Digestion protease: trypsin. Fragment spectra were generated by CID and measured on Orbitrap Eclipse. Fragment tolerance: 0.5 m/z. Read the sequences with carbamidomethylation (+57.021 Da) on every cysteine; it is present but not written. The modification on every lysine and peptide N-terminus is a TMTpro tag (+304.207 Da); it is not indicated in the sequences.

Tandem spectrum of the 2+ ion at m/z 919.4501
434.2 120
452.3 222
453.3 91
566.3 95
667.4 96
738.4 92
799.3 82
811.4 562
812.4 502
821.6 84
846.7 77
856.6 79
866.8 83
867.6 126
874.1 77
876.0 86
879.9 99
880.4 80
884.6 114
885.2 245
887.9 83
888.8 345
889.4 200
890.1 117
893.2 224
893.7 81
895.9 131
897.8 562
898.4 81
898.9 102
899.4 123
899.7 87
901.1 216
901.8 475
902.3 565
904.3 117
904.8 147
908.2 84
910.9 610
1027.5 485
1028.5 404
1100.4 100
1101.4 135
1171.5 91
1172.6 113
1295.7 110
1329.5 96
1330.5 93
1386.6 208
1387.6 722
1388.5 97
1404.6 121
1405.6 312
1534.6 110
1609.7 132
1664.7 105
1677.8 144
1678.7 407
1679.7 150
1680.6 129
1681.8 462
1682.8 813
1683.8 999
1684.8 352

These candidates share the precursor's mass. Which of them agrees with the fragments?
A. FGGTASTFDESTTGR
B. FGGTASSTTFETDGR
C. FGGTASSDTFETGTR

Answer: C, FGGTASSDTFETGTR. Matched fragment ions of the b and y series: 10 for A, 8 for B and 12 for C.

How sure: 0.99
Matched peaks: prec-H2O 2+ (910.9); y7 (811.4); b8 (1027.5); b8 isotope (1028.5); b1 (452.3); y14 (1386.6); b11 (1404.6); y4 (434.2); y10 (1100.4); y13 (1329.5); b4 (667.4); b3 (566.3); y13 isotope (1330.5); b5 (738.4); b1 isotope (453.3); y11 (1171.5)